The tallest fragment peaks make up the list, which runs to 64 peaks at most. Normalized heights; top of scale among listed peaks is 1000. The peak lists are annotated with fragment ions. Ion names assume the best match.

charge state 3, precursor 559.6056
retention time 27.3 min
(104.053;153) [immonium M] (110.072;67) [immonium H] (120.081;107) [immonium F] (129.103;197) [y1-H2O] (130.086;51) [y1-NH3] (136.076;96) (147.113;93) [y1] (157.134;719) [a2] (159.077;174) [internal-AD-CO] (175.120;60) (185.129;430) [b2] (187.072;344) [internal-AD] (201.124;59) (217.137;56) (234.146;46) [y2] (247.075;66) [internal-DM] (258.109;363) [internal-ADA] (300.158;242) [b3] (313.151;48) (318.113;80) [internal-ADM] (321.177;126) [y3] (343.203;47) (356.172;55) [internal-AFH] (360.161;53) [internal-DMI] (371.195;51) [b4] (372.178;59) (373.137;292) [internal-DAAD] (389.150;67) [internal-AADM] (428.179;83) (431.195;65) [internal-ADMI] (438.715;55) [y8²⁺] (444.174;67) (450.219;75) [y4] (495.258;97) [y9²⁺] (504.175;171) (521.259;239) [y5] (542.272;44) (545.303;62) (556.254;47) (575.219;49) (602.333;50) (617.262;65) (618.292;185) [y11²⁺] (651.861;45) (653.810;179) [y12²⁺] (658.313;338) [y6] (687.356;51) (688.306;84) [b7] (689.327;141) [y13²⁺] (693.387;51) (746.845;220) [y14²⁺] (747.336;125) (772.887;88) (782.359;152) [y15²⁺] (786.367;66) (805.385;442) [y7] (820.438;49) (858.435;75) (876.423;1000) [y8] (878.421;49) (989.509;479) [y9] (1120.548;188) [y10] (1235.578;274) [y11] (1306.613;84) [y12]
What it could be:
#1 LADAADMIAFHAESSK: very strong
Chemical formula: C72H113N19O25S; Intensity explained: 83%; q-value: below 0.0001; Protein match: Ribulose-phosphate 3-epimerase (rpe, Q6LY77); Order taken from the database: none

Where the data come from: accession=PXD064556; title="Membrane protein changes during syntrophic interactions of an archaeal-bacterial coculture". Species in the dataset: Nitratidesulfovibrio vulgaris str. Hildenborough and Methanococcus maripaludis S2. Conditions of this sample: treatment: monoculture; material: whole cells; medium: CCMA medium, anaerobic, 37 °C; time: stationary phase. Protease used: trypsin. Fragmentation by HCD; spectra measured on Orbitrap Exploris 480.